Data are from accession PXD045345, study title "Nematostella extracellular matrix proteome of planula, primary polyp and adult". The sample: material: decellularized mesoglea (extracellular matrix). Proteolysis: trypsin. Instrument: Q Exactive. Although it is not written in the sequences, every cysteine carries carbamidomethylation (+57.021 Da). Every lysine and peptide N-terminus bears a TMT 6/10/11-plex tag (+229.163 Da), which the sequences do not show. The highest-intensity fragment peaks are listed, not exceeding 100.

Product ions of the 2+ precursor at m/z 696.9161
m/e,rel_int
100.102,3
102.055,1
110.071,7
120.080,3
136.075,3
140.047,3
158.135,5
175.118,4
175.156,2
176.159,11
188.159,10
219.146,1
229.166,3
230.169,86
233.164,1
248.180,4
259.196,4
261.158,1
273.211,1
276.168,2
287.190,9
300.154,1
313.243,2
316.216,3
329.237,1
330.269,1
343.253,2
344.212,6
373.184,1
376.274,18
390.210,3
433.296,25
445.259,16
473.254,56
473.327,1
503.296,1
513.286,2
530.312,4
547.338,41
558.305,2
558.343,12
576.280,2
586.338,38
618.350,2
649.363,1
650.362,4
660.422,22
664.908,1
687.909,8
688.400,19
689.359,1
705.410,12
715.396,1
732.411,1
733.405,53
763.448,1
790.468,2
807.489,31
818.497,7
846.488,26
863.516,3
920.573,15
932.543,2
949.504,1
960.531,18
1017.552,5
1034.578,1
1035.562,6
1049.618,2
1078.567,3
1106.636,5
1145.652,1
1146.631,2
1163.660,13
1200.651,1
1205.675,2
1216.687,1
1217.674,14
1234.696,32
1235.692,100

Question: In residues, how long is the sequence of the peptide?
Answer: 9 residues.

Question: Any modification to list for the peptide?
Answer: Modifications to report: none.

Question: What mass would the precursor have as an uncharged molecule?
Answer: The value is 1391.818 Da, the product of (m/z − 1.00728) and 2.

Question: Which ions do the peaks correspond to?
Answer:
m/z 376.27: y1
m/z 433.30: y2
m/z 547.34: y3
m/z 660.42: y4
m/z 807.49: y5
m/z 920.57: y6
m/z 1049.62: y7
m/z 1106.64: y8
m/z 287.19: b1
m/z 344.21: b2
m/z 473.25: b3
m/z 586.34: b4
m/z 733.41: b5
m/z 846.49: b6
m/z 960.53: b7
m/z 1017.55: b8
m/z 530.31: y3-NH3
m/z 790.47: y5-NH3
m/z 715.40: b5-H2O
m/z 259.20: a1
m/z 316.22: a2
m/z 445.26: a3
m/z 558.34: a4
m/z 705.41: a5
m/z 818.50: a6
m/z 932.54: a7
m/z 687.91: parent-H2O++
m/z 688.40: parent-NH3++
m/z 233.16: IF-CO internal
m/z 261.16: IF internal
m/z 300.15: GEI internal
m/z 102.06: imm(E)
m/z 120.08: imm(F)
m/z 230.17: intact tag

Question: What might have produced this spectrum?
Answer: GGEIFINGK (prob. 0.99)

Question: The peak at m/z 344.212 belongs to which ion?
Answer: mz=344.212; ion=b2; description=the first 2 residues (GG), charge 1+

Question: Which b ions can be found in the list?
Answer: b1, b2, b3, b4, b5, b6, b7 and b8.

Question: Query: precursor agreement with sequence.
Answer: The error is -0.1 ppm relative to the theoretical m/z of 696.9162.